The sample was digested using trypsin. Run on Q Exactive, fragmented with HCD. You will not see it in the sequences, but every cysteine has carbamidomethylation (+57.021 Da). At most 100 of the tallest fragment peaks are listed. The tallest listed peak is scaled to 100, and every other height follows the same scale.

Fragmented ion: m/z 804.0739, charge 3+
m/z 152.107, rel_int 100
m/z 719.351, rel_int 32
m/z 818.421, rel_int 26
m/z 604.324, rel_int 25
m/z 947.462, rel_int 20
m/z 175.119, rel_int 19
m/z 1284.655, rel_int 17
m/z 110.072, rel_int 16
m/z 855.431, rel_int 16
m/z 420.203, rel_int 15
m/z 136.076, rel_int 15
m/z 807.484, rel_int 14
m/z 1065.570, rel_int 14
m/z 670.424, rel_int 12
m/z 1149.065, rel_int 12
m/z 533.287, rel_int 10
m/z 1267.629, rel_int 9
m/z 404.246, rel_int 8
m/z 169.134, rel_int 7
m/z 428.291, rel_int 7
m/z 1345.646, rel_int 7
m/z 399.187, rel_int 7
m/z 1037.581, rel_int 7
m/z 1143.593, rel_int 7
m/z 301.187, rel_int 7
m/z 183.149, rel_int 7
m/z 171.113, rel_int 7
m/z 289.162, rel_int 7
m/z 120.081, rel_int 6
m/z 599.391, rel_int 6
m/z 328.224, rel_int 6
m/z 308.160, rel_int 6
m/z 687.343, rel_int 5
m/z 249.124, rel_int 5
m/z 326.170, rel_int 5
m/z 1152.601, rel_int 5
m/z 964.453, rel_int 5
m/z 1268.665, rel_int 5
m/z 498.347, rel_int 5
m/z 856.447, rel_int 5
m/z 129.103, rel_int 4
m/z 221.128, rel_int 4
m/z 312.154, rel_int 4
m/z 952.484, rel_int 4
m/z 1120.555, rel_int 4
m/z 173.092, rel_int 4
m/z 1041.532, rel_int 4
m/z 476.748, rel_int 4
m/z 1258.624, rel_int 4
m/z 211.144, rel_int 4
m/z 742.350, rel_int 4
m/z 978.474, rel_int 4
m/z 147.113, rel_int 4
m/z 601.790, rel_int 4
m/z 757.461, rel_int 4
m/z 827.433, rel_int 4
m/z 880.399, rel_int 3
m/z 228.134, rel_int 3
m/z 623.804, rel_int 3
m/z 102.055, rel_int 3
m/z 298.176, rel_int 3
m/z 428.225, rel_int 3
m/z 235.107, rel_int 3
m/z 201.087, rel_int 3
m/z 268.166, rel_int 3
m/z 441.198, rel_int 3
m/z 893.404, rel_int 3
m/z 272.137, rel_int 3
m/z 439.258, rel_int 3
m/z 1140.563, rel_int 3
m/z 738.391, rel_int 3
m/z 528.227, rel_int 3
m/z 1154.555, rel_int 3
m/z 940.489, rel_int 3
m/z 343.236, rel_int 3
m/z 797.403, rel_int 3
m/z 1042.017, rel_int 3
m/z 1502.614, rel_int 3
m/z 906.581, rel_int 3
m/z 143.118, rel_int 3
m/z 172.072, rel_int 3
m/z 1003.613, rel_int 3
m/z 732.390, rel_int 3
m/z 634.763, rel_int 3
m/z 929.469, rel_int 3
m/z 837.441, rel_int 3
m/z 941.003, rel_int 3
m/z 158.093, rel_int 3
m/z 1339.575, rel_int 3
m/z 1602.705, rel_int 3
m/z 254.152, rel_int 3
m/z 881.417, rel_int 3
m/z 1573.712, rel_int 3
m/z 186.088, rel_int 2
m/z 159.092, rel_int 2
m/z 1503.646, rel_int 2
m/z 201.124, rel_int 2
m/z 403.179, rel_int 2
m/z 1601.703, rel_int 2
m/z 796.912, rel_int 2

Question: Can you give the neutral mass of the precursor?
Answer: The calculation (m/z − 1.00728) × 3 returns 2409.200 Da.

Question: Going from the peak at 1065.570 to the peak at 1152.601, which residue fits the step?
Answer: Delta = 87.031; match: serine (S) (residue mass 87.032).

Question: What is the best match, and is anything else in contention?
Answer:
- IGGTSDRPAPISDK(cr)EVDAIMNR 0.90

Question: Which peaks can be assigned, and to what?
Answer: 102.055 [immonium E]; 143.118 [a2]; 158.093 [y1-NH3]; 171.113 [b2]; 175.119 [y1]; 183.149 [internal-PI-CO]; 201.124 [internal-IS]; 211.144 [internal-PI]; 228.134 [b3]; 272.137 [y2-NH3]; 289.162 [y2]; 298.176 [internal-PIS]; 308.160 [internal-K(cr)E-H2O]; 312.154 [internal-DK(cr)]; 326.170 [internal-K(cr)E]; 399.187 [internal-SDK(cr)]; 403.179 [y3-NH3]; 420.203 [y3]; 428.225 [b9++]; 441.198 [internal-DK(cr)E]; 476.748 [b10++]; 528.227 [internal-SDK(cr)E]; 533.287 [y4]; 604.324 [y5]; 687.343 [b7]; 719.351 [y6]; 818.421 [y7]; 827.433 [a9]; 855.431 [b9]; 940.489 [y16++]; 947.462 [y8]; 952.484 [b10]; 1037.581 [a11]; 1065.570 [b11]; 1120.555 [y20++]; 1140.563 [y21-NH3++]; 1143.593 [y9]; 1149.065 [y21++]; 1152.601 [b12]; 1258.624 [y10]; 1267.629 [b13]; 1345.646 [y11]

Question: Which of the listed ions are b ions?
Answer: b2, b3, b7, b9, b10, b11, b12 and b13.

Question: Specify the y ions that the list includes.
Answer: y1, y2, y3, y4, y5, y6, y7, y8, y9, y10, y11, y16, y20 and y21.

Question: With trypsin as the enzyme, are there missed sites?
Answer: Missed cleavages: none.